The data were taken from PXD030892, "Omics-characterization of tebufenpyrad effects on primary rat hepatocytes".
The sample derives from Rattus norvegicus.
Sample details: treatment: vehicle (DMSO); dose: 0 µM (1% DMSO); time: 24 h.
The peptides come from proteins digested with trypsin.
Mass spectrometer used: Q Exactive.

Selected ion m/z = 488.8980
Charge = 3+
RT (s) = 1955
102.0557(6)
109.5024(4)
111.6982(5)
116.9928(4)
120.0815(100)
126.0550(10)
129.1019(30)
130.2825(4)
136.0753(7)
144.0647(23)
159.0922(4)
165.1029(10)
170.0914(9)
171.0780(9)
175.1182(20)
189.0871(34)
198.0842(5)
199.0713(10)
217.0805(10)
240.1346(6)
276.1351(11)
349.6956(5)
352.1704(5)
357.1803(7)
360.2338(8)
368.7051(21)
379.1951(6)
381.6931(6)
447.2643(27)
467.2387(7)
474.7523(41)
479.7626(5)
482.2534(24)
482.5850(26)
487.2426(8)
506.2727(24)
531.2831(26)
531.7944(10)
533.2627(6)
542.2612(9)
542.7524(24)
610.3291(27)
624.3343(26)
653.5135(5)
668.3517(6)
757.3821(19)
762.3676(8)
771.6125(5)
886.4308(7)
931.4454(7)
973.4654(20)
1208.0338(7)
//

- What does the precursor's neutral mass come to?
  1463.672 Da; that is (m/z − 1.00728) times 3.

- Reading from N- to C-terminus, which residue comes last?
  R (arginine).

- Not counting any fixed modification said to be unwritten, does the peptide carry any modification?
  Modifications to report: none.

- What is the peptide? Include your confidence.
  DTFQSEFYSGKR, 99%

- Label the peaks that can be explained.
  102.0557 -> imm(E), 120.0815 -> imm(F), 136.0753 -> imm(Y), 175.1182 -> y(1), 189.0871 -> a(2), 199.0713 -> b(2)-H2O, 217.0805 -> b(2), 276.1351 -> int. FQ, 360.2338 -> y(3), 379.1951 -> y(6)++, 447.2643 -> y(4), 487.2426 -> y(8)++, 542.2612 -> y(9)-H2O++, 542.7524 -> y(9)-NH3++, 610.3291 -> y(5), 886.4308 -> y(7), 973.4654 -> y(8)

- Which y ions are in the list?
  y1, y3, y4, y5, y6, y7 and y8.

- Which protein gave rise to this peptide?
  Serine protease inhibitor A3N (Serpina3n, P09006), residues 223 to 234 (other genes whose proteins hold it: 1).